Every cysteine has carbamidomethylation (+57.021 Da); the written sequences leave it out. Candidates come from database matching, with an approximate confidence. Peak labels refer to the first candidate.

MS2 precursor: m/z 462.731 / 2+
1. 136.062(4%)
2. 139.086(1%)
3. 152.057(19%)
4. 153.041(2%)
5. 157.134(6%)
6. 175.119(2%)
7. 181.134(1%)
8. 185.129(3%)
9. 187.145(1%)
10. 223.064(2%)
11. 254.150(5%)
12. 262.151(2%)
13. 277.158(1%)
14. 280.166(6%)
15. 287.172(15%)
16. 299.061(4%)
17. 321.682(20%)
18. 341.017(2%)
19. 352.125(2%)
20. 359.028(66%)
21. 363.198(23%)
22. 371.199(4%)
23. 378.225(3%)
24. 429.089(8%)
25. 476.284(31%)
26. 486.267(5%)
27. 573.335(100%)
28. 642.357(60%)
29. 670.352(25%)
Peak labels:
- 175.119: y1
- 262.151: y2
- 363.198: y3
- 476.284: y4
- 573.335: y5
- 287.172: y5^2+
- 185.129: b2
- 352.125: b3
- 642.357: y6-H3PO4
- 321.682: y6-H3PO4^2+
- 378.225: y7-H3PO4^2+
- 254.150: b3-H3PO4
- 157.134: a2
Peptide call: ALS(+79.97)PITSR
ID confidence: high, 99%
Mods: phosphorylation on S3; Elemental formula: C36H66N11O15P; Calculated monoisotopic mass: 923.4477 Da; Share of listed intensity explained: 64%

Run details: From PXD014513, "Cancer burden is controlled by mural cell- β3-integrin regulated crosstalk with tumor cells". Derived from Mus musculus. Sample conditions: extract: TiO2 phosphopeptide enrichment. Digestion enzyme: trypsin. Spectra from Q Exactive Plus.